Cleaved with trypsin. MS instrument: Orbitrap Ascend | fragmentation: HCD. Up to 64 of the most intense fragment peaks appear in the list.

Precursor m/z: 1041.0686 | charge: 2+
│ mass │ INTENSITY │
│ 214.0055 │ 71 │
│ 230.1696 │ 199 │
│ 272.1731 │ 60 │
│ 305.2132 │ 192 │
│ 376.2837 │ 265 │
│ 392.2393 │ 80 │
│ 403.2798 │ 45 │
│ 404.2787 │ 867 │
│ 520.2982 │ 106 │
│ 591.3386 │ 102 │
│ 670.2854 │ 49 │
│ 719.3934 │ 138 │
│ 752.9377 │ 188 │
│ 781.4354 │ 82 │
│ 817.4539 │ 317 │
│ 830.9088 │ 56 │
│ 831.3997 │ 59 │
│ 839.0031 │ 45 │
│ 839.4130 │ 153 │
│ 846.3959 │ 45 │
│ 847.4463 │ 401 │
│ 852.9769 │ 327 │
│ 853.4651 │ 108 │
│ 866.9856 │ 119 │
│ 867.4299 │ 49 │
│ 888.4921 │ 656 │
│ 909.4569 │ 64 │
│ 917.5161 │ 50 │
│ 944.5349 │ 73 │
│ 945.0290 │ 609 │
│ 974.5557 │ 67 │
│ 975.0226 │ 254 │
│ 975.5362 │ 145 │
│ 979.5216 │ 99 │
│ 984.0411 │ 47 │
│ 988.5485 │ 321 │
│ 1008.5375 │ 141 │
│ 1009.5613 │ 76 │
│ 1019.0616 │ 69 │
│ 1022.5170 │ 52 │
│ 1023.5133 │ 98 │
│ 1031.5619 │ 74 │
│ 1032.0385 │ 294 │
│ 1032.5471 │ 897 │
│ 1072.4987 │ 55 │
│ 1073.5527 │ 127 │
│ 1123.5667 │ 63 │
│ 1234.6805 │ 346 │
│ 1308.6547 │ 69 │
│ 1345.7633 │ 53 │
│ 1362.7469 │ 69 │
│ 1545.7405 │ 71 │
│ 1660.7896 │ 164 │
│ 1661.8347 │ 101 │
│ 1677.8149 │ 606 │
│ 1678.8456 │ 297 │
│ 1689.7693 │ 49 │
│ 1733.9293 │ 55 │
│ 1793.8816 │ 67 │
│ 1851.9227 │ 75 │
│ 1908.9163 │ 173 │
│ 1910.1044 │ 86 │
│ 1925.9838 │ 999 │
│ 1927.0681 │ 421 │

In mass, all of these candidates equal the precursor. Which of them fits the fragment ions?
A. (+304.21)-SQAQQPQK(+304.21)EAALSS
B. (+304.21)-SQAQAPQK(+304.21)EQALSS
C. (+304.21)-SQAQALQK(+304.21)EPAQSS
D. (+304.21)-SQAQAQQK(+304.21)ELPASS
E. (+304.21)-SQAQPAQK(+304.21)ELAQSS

Chosen: A ((+304.21)-SQAQQPQK(+304.21)EAALSS). Ion matches (b and y): 14 for A, 10 for B, 9 for C, 8 for D and 8 for E.

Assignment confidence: 0.99
Explained peaks:
y7 1009.5613
y9 1234.6805
y10 1362.7469
y12^2+ 781.4354
b1 392.2393
b2 520.2982
b3 591.3386
b4 719.3934
b5 847.4463
b8^2+ 752.9377
b9^2+ 817.4539
b10^2+ 852.9769
b11^2+ 888.4921
b12^2+ 945.0290
b13^2+ 988.5485
precursor-17^2+ 1032.5471
intact tag 305.2132